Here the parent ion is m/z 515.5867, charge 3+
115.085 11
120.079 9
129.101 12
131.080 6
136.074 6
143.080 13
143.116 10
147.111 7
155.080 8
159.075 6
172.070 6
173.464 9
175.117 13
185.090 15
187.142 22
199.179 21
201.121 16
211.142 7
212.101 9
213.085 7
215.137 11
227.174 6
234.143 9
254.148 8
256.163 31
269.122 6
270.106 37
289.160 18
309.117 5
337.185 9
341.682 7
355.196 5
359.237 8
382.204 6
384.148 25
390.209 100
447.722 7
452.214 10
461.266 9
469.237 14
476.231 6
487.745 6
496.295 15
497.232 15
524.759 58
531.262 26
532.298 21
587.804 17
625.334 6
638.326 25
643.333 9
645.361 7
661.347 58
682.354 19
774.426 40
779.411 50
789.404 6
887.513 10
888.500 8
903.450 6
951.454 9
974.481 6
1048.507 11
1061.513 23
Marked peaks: 390.21: y7 2+; 524.76: y10 2+; 779.41: y7; 270.11: int(PGD); 384.15: b4; 682.35: y6; 497.23: b5; 496.30: y4; 185.09: a2; 469.24: a5; 175.12: y1; 1048.51: y10; 951.45: y9; 359.24: y3; 213.09: b2; 341.68: y6 2+; 447.72: y8 2+; 625.33: y5; 476.23: y9 2+; 382.20: int(PNGL); 269.12: int(PNG); 309.12: b3-H2O
Best match: DPNGLPGDPGEHALR
Confidence in the match: 99%
Modifications: none
Chemical formula: C65H101N21O23
Precursor error: +0.2 ppm
Stretches of unproven order: D1-P2, N3-G4, A13-L14

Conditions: The sample is from Labeo rohita. Recorded for this sample: material: intestine tissue; treatment: vehicle (PBS injection); time: 48 hours post infection. Enzyme: trypsin. How were the spectra acquired? On Orbitrap Fusion, using HCD.